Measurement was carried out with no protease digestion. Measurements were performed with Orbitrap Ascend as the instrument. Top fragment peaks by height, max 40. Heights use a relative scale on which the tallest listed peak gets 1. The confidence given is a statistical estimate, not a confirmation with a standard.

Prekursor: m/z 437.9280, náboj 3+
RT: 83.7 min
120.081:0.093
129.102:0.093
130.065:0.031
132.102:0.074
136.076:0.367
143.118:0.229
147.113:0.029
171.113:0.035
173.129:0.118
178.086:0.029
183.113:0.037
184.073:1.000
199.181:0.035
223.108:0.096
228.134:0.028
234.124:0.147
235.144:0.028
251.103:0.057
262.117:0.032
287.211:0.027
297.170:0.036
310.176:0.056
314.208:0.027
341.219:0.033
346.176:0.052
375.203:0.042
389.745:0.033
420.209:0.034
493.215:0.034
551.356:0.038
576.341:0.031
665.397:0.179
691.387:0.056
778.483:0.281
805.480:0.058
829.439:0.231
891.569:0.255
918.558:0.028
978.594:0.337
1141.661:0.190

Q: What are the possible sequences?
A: AVYSLLNIKYK (near certain)

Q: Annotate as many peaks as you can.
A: 147.11 y1+ | 310.18 y2+ | 551.36 y4+ | 665.40 y5+ | 778.48 y6+ | 389.75 y6++ | 891.57 y7+ | 978.59 y8+ | 1141.66 y9+ | 171.11 b2+ | 129.10 y1-H2O+ | 143.12 a2+ | 223.11 int YS-CO | 228.13 int LN | 251.10 int YS | 314.21 int SLL | 341.22 int LLN | 136.08 immonium Y

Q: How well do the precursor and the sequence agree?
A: Referenced to the computed m/z of 437.9272, the error is +1.8 ppm.

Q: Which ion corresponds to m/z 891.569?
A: Peak at m/z 891.569, assigned y7+: the last 7 residues (LLNIKYK), charge 1+.